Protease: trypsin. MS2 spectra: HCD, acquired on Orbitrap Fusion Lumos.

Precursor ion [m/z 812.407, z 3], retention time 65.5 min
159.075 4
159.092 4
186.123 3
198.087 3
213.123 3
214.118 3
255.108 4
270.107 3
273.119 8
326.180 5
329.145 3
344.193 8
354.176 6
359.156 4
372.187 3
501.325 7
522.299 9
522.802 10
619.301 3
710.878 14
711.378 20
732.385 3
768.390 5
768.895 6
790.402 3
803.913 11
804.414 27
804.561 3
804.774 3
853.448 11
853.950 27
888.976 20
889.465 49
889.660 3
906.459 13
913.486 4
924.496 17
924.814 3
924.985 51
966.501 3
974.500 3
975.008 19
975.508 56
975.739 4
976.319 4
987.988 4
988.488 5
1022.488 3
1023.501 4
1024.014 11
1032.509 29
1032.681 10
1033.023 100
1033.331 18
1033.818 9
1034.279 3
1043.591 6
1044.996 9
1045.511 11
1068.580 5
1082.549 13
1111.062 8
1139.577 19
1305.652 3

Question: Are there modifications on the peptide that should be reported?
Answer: No modification to report.

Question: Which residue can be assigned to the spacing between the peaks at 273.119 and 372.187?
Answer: Taking the difference yields 99.068, in agreement with valine (V), residue mass 99.068.

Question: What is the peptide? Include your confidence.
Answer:
- GTGGVDTAAVADVYDISNIDRIGR (confidence 99%)

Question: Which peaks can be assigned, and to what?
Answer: y19++ at 1032.509; y16++ at 888.976; y12++ M+1 at 711.378; y18++ at 975.008; y17++ at 924.496; y12++ at 710.878; y19-NH3++ at 1024.014; y14++ at 803.913; y15++ at 853.448; y9++ M+1 at 522.802; y9++ at 522.299; b4+ at 273.119; a5+ at 344.193; y4+ at 501.325; y13++ M+1 at 768.895; y9+ at 1043.591; b5-H2O+ at 354.176; y13++ at 768.390; y19-H2O++ at 1023.501; y8-NH3+ at 913.486; internal DTAA at 359.156; b4-H2O+ at 255.108; b2+ at 159.075; b5+ at 372.187; y18-NH3++ at 966.501; b3-H2O+ at 198.087; internal GGVD at 329.145; internal GGV at 214.118

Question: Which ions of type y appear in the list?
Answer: y4, y9, y12, y13, y14, y15, y16, y17, y18 and y19.

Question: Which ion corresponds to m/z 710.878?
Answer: m/z 710.878 is identified as y12++, representing the last 12 residues (VYDISNIDRIGR), charge 2+.